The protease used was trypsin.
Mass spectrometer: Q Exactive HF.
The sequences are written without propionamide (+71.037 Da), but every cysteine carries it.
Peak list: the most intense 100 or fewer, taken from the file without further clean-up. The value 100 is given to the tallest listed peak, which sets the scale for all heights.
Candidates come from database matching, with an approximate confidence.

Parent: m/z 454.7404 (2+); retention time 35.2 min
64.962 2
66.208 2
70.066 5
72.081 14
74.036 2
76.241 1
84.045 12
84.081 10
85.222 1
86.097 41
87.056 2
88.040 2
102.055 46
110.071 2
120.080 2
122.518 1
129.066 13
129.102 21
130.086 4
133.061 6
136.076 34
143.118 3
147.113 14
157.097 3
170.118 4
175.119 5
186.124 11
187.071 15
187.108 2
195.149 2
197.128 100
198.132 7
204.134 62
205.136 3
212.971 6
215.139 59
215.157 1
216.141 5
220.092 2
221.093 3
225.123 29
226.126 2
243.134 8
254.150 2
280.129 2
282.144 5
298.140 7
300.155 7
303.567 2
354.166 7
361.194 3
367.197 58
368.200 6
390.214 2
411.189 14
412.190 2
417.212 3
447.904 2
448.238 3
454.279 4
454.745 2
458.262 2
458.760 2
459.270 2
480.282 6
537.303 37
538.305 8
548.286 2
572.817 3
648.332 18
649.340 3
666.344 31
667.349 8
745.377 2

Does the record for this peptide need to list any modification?
No.

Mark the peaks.
204.134 is y2 | 215.139 is a2 | 367.197 is y3 | 102.055 is a1 | 86.097 is imm(L/I) | 537.303 is y5 | 136.076 is imm(Y) | 666.344 is y6 | 225.123 is b2-H2O | 129.102 is y1-H2O | 648.332 is y6-H2O | 187.071 is int EG | 147.113 is y1 | 411.189 is b4-H2O | 84.045 is imm(E-H2O) | 186.124 is y2-H2O | 84.081 is imm(K-NH3) | 667.349 is y6 M+1 | 243.134 is b2 | 538.305 is y5 M+1 | 300.155 is int IEG | 354.166 is b3-H2O | 480.282 is y4 | 368.200 is y3 M+1 | 282.144 is int IEG-H2O | 216.141 is a2 M+1 | 130.086 is y1-NH3 | 205.136 is y2 M+1 | 649.340 is y6-H2O M+1 | 221.093 is int YG | 412.190 is b4-H2O M+1 | 390.214 is y7++ | 226.126 is b2-H2O M+1 | 187.108 is y2-NH3

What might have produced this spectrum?
EIEGLYGK (confidence 0.99)

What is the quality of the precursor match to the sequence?
The error is +1.3 ppm relative to the theoretical m/z of 454.7398.

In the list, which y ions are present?
y1, y2, y3, y4, y5, y6 and y7.

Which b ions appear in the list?
b2.